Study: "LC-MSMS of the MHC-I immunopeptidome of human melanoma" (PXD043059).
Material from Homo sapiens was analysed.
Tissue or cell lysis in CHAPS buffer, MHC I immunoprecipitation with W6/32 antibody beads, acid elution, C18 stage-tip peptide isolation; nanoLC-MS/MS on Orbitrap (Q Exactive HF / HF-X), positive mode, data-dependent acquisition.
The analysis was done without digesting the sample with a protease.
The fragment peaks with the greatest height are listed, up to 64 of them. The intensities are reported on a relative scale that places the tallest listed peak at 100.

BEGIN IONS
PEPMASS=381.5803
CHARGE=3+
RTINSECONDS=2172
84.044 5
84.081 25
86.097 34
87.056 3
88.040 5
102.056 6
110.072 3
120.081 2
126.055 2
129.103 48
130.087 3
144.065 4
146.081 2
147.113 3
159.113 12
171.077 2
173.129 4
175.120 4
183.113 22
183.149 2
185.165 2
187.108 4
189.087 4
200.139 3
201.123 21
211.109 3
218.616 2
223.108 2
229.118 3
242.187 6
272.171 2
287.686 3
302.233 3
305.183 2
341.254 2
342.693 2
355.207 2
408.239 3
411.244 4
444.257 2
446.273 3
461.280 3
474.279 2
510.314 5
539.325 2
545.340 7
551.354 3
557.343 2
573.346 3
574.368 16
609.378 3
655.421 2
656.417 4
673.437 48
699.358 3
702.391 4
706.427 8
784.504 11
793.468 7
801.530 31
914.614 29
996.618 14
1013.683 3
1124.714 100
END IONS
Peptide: EVLKVIRTGK
Assignment confidence: 0.99
Modifications: none
Elemental formula: C51H95N15O14
Calculated monoisotopic mass: 1141.7183 Da
Precursor error: +0.7 ppm
Share of listed intensity explained: 58%
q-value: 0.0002
Source protein: Ribosome biogenesis protein NSA2 homolog (NSA2, O95478)
Protein positions: 131-140
Precursor neutral mass: 1141.719 Da
What each peak is:
147.113  y1+
305.183  y3+
461.280  y4+
574.368  y5+
287.686  y5++
673.437  y6+
801.530  y7+
914.614  y8+
1013.683  y9+
229.118  b2+
996.618  b9+
129.103  y1-H2O+
130.087  y1-NH3+
187.108  y2-NH3+
444.257  y4-NH3+
557.343  y5-NH3+
655.421  y6-H2O+
656.417  y6-NH3+
784.504  y7-NH3+
211.109  b2-H2O+
551.354  b5-H2O+
102.056  a1+
201.123  a2+
242.187  int. LK
341.254  int. VLK
84.044  immonium E-H2O
84.081  immonium K-NH3
86.097  immonium L/I